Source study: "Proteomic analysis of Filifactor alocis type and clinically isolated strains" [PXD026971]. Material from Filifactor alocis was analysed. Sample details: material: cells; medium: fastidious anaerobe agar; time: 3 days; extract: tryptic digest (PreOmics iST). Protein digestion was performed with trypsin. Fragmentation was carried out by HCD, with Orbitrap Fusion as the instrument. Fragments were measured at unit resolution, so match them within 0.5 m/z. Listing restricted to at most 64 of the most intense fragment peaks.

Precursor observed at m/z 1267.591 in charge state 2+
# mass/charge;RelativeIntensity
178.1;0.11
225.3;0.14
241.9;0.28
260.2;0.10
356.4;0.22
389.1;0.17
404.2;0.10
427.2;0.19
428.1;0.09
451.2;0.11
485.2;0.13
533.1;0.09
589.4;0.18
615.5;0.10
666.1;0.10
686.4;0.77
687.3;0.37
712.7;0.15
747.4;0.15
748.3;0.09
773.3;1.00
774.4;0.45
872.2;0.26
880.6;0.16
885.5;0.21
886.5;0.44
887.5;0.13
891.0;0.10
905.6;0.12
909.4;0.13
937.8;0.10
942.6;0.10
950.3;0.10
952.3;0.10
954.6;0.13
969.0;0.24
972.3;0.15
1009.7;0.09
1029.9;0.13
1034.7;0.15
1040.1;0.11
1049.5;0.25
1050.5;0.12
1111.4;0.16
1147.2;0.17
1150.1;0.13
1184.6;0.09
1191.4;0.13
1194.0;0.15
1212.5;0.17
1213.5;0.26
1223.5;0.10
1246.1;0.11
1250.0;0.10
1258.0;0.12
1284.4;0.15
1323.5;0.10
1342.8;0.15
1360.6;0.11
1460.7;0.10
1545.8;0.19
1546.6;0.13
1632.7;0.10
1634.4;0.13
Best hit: IQNEC(cam)EQSGFEYYISPSLELK
Confidence: near certain, 99%
Monoisotopic mass: 2533.1683 Da
Bond coverage: 12 of 20
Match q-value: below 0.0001
Observed mass: 2533.167 Da
Annotated peaks: 260.2 y2, 389.1 y3, 485.2 b4, 589.4 y5, 686.4 y6, 687.3 y6+i, 773.3 y7, 886.5 y8, 887.5 y8+i, 972.3 b8-NH3, 1049.5 y9, 1050.5 y9+i, 1147.2 y19(2+), 1212.5 y10, 1545.8 y13, 1546.6 y13+i, 1632.7 y14